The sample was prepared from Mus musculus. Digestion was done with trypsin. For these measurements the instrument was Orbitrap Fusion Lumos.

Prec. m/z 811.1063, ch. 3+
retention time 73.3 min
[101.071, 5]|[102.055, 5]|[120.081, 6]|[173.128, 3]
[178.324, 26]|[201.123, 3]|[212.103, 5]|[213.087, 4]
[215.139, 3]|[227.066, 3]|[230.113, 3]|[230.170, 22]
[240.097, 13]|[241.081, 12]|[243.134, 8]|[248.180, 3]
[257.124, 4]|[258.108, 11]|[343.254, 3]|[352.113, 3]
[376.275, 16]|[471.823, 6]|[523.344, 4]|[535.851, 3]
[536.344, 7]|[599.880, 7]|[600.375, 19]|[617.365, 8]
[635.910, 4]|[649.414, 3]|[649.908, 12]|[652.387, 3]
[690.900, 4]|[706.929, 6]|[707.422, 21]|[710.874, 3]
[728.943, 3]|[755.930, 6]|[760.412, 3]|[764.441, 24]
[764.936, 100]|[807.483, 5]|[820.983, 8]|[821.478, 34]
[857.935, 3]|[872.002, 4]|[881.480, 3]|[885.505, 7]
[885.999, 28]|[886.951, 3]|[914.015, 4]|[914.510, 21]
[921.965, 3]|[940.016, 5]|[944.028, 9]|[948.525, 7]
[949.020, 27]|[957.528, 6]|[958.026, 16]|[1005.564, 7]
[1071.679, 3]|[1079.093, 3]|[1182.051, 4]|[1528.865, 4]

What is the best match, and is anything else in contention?
[TMT6plex]-IK[TMT6plex]LEQQVDDLEGSLEQE (very strong, 99%)

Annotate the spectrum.
343.254  b1
471.823  b4^2
535.851  b5^2
599.880  b6^2
649.414  b7^2
706.929  b8^2
764.441  b9^2
820.983  b10^2
885.505  b11^2
914.015  b12^2
957.528  b13^2
258.108  y2-18
755.930  b9-17^2
948.525  b13-18^2
949.020  b13-17^2
1005.564  b14-17^2
101.071  immonium Q
102.055  immonium E
230.170  tag ion

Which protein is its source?
Myosin-2 (Myh2, G3UW82), residues 1032 to 1048; it is shared, with other genes numbering 1.

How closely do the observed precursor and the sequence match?
The deviation from the calculated m/z of 811.1038 is +3.1 ppm.

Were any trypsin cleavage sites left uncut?
1 in total, after K2.

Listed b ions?
b1, b4, b5, b6, b7, b8, b9, b10, b11, b12 and b13.